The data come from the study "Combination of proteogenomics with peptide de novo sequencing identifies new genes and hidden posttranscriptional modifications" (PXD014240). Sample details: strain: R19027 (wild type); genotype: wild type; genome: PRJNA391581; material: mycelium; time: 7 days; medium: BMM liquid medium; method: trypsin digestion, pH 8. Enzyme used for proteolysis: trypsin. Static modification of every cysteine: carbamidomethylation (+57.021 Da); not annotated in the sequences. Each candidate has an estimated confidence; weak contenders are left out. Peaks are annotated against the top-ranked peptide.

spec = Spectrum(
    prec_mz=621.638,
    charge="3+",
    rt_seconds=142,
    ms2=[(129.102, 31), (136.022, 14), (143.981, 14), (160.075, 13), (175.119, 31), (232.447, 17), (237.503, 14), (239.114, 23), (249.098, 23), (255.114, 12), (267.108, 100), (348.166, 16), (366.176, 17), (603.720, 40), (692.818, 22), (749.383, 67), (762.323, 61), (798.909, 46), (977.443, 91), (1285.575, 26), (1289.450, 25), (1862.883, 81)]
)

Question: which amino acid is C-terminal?
Arginine (R)

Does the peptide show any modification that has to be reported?
No, none to report.

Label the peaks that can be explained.
y1 +R (175.119), y6 (762.323), y8 +SK (977.443), y11 +NGH (1285.575), y12++ +V (692.818), y14++ +VI (798.909), b2 +HE (267.108), b3 +V (366.176), b7 (749.383), b2-H2O (249.098), b3-H2O (348.166), a2 (239.114), p (1862.883)

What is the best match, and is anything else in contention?
1) HEVIVNGHSKEEEAER [almost certain, 99%]

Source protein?
Alpha/beta hydrolase fold-3 domain-containing protein (SMACR_03885, A0A8S8ZKD8), residues 871 to 886.